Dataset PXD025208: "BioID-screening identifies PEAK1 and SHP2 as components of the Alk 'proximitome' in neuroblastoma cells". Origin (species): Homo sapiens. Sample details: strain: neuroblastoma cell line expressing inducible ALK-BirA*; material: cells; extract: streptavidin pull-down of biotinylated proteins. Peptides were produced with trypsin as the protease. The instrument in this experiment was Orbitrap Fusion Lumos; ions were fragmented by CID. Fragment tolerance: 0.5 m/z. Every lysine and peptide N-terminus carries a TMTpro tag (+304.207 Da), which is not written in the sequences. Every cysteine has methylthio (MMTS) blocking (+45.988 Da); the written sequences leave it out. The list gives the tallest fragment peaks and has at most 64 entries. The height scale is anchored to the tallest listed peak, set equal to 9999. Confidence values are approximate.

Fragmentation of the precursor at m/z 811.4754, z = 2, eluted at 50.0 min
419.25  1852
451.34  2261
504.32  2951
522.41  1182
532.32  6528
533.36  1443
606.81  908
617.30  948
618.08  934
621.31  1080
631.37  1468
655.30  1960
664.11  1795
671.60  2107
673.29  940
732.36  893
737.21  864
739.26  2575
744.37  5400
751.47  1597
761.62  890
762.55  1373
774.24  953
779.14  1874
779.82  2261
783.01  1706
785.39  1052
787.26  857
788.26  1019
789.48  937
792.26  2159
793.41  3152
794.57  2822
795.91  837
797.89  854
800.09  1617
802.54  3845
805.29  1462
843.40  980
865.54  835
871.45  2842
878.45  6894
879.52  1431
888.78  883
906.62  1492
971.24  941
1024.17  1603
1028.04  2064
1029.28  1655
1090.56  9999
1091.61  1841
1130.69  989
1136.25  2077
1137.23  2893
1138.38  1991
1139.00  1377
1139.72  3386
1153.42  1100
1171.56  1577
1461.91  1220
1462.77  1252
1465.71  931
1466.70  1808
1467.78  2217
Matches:
1. GGIPN[Deamidated]VEGAAK, almost certain, 99%
PTMs: deamidation on N5
Formula: C59[13C]14H122N14[15N]4O22
Calculated monoisotopic mass: 1620.9332 Da
Precursor error: +1.9 ppm
Backbone bonds with an ion: 6 of 10
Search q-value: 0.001
Measured neutral mass: 1620.936 Da
Order taken from the database: G1-G2, P4-N5, E7-A9
Annotated peaks: 419.25 is b2 | 451.34 is y1 | 504.32 is a3 or y2-H2O | 522.41 is y2 | 532.32 is b3 | 533.36 is b3 isotope | 744.37 is b5 | 802.54 is parent-H2O^2+ | 843.40 is b6 | 878.45 is y6 | 879.52 is y6 isotope | 1090.56 is y8 | 1091.61 is y8 isotope | 1171.56 is b10